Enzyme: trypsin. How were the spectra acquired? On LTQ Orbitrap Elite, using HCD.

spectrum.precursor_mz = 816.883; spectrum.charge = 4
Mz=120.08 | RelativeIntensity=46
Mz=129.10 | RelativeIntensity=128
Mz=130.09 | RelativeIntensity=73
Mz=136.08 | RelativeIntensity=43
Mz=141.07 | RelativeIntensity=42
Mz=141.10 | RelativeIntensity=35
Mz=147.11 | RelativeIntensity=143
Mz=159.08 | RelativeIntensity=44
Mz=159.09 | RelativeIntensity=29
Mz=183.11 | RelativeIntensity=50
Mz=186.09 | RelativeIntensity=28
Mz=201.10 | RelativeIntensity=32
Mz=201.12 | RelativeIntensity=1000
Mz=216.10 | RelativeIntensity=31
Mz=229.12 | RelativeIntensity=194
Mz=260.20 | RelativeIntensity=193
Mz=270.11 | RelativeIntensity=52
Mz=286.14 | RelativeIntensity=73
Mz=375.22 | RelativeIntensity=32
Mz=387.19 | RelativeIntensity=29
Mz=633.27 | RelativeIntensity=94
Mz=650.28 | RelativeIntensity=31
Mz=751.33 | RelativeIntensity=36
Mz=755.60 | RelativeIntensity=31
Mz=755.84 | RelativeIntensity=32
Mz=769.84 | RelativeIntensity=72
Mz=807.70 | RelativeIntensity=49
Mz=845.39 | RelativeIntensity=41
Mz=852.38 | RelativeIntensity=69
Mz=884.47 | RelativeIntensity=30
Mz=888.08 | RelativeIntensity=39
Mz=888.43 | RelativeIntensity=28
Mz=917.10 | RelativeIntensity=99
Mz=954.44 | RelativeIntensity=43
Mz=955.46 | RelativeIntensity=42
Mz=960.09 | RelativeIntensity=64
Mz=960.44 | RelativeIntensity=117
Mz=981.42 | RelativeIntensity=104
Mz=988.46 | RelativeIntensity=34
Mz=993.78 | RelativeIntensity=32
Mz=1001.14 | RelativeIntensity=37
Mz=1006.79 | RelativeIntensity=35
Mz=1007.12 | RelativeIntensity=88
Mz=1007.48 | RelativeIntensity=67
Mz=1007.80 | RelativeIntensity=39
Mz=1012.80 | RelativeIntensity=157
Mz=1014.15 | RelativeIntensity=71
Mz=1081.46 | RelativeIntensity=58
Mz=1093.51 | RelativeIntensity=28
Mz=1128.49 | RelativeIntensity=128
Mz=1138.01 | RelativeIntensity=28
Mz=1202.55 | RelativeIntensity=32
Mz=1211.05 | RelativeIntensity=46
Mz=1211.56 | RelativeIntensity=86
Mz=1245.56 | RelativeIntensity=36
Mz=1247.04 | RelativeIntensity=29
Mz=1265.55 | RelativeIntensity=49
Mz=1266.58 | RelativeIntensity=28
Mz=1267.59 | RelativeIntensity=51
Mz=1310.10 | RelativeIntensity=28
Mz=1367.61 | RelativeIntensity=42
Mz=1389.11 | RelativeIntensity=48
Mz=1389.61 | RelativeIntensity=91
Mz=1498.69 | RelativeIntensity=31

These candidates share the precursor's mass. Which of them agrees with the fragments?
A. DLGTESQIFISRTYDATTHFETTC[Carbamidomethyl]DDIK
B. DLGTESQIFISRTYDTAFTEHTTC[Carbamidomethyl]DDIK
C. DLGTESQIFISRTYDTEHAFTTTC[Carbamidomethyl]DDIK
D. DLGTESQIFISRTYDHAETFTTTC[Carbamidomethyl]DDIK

A, i.e. DLGTESQIFISRTYDATTHFETTC[Carbamidomethyl]DDIK.

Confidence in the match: 99%
Labelled peaks: y1 +K 147.11, y2 +I 260.20, y3 +D 375.22, y5 +C[Carbamidomethyl]D 650.28, y6 +T 751.33, y7 +T 852.38, y8 +E 981.42, y9 +F 1128.49, y10 +H 1265.55, y10^2+ 633.27, y13^2+ +ATT 769.84, y20^2+ 1211.05, y20^3+ 807.70, y21^2+ +I 1267.59, y21^3+ 845.39, y22^3+ +Q 888.08, y23^3+ +S 917.10, y25^3+ +TE 993.78, y26^3+ +G 1012.80, b2 +DL 229.12, b3 +G 286.14, b4 +T 387.19, y1-H2O 129.10, y1-NH3 130.09, y20-NH3^2+ 1202.55, a2 201.12, int. GT-H2O 141.07, int. GT 159.08, int. SQ 216.10, F immonium 120.08, Y immonium 136.08